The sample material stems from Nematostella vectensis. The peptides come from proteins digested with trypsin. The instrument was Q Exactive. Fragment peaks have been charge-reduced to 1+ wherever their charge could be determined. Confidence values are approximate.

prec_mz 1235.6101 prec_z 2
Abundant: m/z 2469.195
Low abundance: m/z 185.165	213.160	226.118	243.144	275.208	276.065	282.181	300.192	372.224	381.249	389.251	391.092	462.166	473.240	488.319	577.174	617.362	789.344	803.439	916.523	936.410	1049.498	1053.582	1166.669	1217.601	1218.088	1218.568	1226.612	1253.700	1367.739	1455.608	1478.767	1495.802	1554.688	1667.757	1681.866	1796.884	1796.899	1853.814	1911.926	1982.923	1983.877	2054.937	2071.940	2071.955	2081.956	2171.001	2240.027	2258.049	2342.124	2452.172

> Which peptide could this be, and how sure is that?
* VISVC[+57.0215]DDGEQNSIHLWEVNKK	99%

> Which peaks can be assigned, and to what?
y2 at 275.208, y3 at 389.251, y4 at 488.319, y5 at 617.362, y6 at 803.439, y7 at 916.523, y8 at 1053.582, y9 at 1166.669, y10 at 1253.700, y11 at 1367.739, y12 at 1495.802, y14 at 1681.866, y15 at 1796.899, y16 at 1911.926, y17 at 2071.955, y18 at 2171.001, y19 at 2258.049, b2 at 213.160, b3 at 300.192, b7 at 789.344, b14 at 1554.688, b15 at 1667.757, b18 at 2081.956, y3-NH3 at 372.224, y12-NH3 at 1478.767, y17-NH3 at 2054.937, y19-H2O at 2240.027, b3-H2O at 282.181, b4-H2O at 381.249, a2 at 185.165, prec-H2O++ at 1226.612, internal NK at 243.144, internal C[+57.0215]D at 276.065, internal C[+57.0215]DD at 391.092, internal SVC[+57.0215]D at 462.166

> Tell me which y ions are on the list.
y2, y3, y4, y5, y6, y7, y8, y9, y10, y11, y12, y14, y15, y16, y17, y18 and y19.

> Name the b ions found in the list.
b2, b3, b7, b14, b15 and b18.

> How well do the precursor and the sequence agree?
Referenced to the computed m/z of 1235.6052, the error is +4.0 ppm.